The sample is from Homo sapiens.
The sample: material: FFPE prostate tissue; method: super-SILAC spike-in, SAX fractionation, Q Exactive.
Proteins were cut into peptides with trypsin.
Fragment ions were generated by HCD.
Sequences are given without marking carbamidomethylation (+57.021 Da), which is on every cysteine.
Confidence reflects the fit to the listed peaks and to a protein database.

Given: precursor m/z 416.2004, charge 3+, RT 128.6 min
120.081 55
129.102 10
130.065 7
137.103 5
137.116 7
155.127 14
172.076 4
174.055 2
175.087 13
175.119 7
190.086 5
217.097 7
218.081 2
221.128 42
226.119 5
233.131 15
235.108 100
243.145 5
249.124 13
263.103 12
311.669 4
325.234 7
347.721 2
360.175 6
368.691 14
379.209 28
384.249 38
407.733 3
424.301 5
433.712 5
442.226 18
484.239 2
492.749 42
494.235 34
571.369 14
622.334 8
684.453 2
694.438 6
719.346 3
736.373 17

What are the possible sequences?
- DFTFNKDGFR (confidence 99%)

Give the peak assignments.
235.108,a(2)
120.081,Imm-F
221.128,internal FT-CO
492.749,y(8) 2+
494.235,y(4)
379.209,y(3)
442.226,y(7) 2+
736.373,y(6)
368.691,y(6) 2+
249.124,internal FT
263.103,b(2)
622.334,y(5)
175.119,y(1)
360.175,y(6)-NH3 2+
433.712,y(7)-NH3 2+
243.145,internal NK
311.669,y(5) 2+
719.346,y(6)-NH3
484.239,y(8)-NH3 2+

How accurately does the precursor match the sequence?
m/z calculated: 416.1999. Resulting error: +1.2 ppm.

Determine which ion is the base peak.
Peak at m/z 235.108, assigned a(2): the first 2 residues (DF), charge 1+, minus CO.

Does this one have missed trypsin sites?
The sequence shows 1: after K6.

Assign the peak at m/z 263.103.
The peak at m/z 263.103 belongs to b(2), i.e. the first 2 residues (DF), charge 1+.